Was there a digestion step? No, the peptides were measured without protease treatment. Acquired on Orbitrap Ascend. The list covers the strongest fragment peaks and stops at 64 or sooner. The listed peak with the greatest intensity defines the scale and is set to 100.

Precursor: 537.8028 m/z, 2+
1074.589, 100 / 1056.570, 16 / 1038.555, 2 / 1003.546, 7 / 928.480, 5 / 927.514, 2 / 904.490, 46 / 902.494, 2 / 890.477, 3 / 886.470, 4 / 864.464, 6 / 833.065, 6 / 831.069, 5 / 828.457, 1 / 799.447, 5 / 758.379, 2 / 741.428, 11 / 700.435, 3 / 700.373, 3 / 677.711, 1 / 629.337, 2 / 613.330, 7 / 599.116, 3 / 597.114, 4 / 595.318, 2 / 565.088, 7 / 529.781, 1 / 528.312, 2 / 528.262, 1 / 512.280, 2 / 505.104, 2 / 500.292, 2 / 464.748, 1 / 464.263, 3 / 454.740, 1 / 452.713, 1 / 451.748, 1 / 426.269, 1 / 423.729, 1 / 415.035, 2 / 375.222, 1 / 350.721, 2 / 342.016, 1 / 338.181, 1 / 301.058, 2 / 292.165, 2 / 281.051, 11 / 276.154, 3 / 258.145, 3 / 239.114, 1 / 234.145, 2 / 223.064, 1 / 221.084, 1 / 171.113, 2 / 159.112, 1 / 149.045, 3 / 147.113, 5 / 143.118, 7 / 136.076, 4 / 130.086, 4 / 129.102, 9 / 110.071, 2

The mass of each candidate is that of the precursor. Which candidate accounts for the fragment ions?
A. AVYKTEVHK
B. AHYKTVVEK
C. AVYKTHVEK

C - AVYKTHVEK. The b and y ions that match come to 9 for A, 8 for B and 13 for C.

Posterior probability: 99%
Peak assignments: imm(H) = 110.07, y1-H2O = 129.10, y1-NH3 = 130.09, imm(Y) = 136.08, a2 = 143.12, y1 = 147.11, b2 = 171.11, y2-H2O = 258.15, y2 = 276.15, int(THV) = 338.18, y3 = 375.22, b8²⁺ = 464.75, y4 = 512.28, y5-H2O = 595.32, y5 = 613.33, b6 = 700.37, y6 = 741.43, b7 = 799.45, y7-H2O = 886.47, y7 = 904.49, b8 = 928.48, y8 = 1003.55, parent = 1074.59